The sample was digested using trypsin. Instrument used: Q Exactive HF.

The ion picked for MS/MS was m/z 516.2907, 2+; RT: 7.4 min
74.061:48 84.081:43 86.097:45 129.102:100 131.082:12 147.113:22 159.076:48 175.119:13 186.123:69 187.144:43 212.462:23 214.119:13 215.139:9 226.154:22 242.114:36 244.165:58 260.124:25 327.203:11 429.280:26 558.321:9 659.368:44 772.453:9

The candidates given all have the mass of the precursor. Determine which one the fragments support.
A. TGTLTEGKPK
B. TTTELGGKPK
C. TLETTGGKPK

A, i.e. TGTLTEGKPK.

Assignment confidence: almost certain
Peak annotations: y1-18 129.102; GK internal 186.123; y2 244.165; b2 159.076; a1 74.061; imm L/I 86.097; y6 659.368; imm K-17 84.081; TL-28 internal 187.144; b3-18 242.114; y4 429.280; b3 260.124; y1 147.113; y2-18 226.154; a2 131.082; TL internal 215.139; y7 772.453; y5 558.321